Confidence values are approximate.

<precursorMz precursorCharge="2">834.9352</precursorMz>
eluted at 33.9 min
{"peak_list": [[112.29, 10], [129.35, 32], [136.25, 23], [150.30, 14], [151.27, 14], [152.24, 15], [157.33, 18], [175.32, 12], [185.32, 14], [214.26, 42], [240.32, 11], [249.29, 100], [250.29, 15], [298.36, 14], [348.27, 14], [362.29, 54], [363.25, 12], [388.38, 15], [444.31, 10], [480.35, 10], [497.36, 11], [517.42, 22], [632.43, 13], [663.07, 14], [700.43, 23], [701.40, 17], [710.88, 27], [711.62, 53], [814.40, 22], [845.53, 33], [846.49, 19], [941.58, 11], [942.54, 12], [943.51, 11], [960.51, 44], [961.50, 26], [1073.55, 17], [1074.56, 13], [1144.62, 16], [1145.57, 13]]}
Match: M(ox)TPPGLDKLPEAVER (leaning, 80%); TM(ox)LYAINGGVDEKLK isolated at M+1 (doubtful, 10%)
Another sequence also explains some of the peaks.
Measured neutral mass: 1667.856 Da
Matched peaks, assuming the first: [(175.32, "y1"), (700.43, "y6"), (941.58, "y8"), (710.88, "y13^2+"), (249.29, "b2")]

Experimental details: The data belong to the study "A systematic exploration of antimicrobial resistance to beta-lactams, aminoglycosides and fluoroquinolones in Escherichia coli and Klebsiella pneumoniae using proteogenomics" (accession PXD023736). Sample species: Escherichia coli. Sample details: material: cell pellet; medium: Mueller-Hinton II broth; time: overnight culture. Protease: trypsin. The spectra come from Orbitrap Fusion Lumos, and fragmentation was by HCD. MS2 resolution: low (0.5 m/z tolerance).